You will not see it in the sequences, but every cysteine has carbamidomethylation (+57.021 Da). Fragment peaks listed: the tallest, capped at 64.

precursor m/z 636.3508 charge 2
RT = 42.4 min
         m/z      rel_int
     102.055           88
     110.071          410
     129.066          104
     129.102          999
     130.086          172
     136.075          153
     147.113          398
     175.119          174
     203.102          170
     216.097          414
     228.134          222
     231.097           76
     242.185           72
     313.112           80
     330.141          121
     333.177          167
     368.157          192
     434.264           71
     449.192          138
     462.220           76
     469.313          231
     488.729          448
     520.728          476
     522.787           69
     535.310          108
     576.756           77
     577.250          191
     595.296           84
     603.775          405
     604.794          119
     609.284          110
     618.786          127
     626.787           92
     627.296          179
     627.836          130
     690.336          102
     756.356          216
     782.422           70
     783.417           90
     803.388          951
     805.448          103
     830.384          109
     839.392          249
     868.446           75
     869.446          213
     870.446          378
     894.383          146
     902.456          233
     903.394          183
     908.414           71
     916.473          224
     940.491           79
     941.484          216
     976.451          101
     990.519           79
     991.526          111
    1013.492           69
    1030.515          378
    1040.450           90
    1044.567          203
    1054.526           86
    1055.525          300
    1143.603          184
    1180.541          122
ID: KIQVEEEQLR, 0.99
Modifications: none; Elemental formula: C54H94N16O19; Monoisotopic mass: 1270.6881 Da; Error: -0.8 ppm; Explained intensity: 20%; Residues the ladder does not order: E5-L9
Marked peaks:
immonium E 102.06
y1 175.12
b2 242.19
b4 469.31
parent-NH3++ 627.84
y6 803.39
y7 902.46
y8-NH3 1013.49
y8 1030.52
y9 1143.60
Further peaks fit a co-eluting peptide: TEHM(+15.99)FFEGEK [z=2] - y1 147.11, b2 231.10, y3 333.18, b3 368.16, y4 462.22, y5 609.28, y6 756.36, y7 903.39, y8 1040.45

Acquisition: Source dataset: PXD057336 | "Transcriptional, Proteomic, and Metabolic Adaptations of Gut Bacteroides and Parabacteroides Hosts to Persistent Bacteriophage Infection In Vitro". Enzyme used for proteolysis: trypsin. Instrument used: Orbitrap Exploris 480. Fragmentation used: HCD.